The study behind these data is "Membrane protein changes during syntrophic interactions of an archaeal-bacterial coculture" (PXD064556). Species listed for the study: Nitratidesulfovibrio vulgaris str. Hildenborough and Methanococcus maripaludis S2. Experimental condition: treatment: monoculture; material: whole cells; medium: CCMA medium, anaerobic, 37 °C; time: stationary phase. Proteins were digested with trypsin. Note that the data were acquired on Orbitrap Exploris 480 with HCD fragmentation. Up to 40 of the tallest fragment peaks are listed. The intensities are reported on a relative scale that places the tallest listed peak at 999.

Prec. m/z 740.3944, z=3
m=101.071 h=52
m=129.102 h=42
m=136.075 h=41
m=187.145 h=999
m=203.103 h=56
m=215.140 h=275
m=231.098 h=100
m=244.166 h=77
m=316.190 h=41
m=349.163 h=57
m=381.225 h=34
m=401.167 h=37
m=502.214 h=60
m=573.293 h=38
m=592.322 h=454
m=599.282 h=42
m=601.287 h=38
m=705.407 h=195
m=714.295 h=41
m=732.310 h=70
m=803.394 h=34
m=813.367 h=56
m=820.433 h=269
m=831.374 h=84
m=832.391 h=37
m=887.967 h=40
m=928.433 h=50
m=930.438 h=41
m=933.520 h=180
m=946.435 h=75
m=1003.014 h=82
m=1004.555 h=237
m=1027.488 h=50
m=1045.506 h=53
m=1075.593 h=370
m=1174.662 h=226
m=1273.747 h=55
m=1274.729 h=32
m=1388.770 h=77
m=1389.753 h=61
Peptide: TITETDGLDVVAAIDIPNHPK
Conf.: 99%
Competing matches: none found
Molecular formula: C97H159N25O34; Error: +6.0 ppm; Bonds covered: 13 of 20; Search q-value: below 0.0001; Protein match: 4-hydroxy-tetrahydrodipicolinate reductase (dapB, Q6LYR5); Residues: 20-40; Stretches of unproven order: T1-I2, T5-D9, P17-N18, P20-K21
Peak identities:
m=101.071 h=52 (?)
m=129.102 h=42 (y1-H2O)
m=136.075 h=41 (?)
m=187.145 h=999 (a2)
m=203.103 h=56 (int TE-CO)
m=215.140 h=275 (b2)
m=231.098 h=100 (int TE)
m=244.166 h=77 (y2)
m=316.190 h=41 (b3)
m=349.163 h=57 (int PNH)
m=381.225 h=34 (y3)
m=401.167 h=37 (int DGLD)
m=502.214 h=60 (?)
m=573.293 h=38 (?)
m=592.322 h=454 (y5)
m=599.282 h=42 (?)
m=601.287 h=38 (?)
m=705.407 h=195 (y6)
m=714.295 h=41 (?)
m=732.310 h=70 (?)
m=803.394 h=34 (?)
m=813.367 h=56 (?)
m=820.433 h=269 (y7)
m=831.374 h=84 (?)
m=832.391 h=37 (?)
m=887.967 h=40 (y17++)
m=928.433 h=50 (b9-H2O)
m=930.438 h=41 (?)
m=933.520 h=180 (y8)
m=946.435 h=75 (b9)
m=1003.014 h=82 (y19++)
m=1004.555 h=237 (y9)
m=1027.488 h=50 (b10-H2O)
m=1045.506 h=53 (b10)
m=1075.593 h=370 (y10)
m=1174.662 h=226 (y11)
m=1273.747 h=55 (?)
m=1274.729 h=32 (?)
m=1388.770 h=77 (?)
m=1389.753 h=61 (?)